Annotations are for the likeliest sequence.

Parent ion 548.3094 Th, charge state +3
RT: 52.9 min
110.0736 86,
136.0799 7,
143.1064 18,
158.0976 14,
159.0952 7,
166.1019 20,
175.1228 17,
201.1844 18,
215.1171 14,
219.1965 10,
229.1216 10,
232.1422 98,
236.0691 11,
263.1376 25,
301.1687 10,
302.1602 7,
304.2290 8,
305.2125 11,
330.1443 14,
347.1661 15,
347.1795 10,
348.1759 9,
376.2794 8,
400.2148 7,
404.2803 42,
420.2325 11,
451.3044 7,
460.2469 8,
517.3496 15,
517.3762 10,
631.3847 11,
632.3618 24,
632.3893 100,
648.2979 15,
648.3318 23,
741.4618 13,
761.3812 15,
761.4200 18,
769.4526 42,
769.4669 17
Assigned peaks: 232.14 y2 +GR | 347.17 y3 +N(deam) | 460.25 y4 +L | 404.28 b1 +(itraq8)-V | 632.39 b3 +LD | 769.45 b4 +H | 215.12 y2-NH3 | 330.14 y3-NH3 | 376.28 a1 | 110.07 imm. H | 305.21 intact tag
Assignment: (itraq8)-VLDHLLGMLN(deam)GR - high
Mods: an iTRAQ 8-plex tag on the N-terminus and deamidation on N10
Elemental formula: C65[13C]7H123N20[15N]O20S
Calculated mass: 1641.9179 Da
Share of listed intensity explained: 53%
Bonds covered: 6 of 11
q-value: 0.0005
Source protein: AB hydrolase-1 domain-containing protein (Ahy_B04g072242, A0A444ZMU5)
Observed mass: 1641.906 Da

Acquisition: Material from Arachis hypogaea was analysed. Conditions of this sample: run type: fraction series; material: shell; extract: high-pH reversed-phase peptide fraction; itraq channels: mixed treatment conditions. The sample was digested using trypsin. Instrument used: TripleTOF 5600.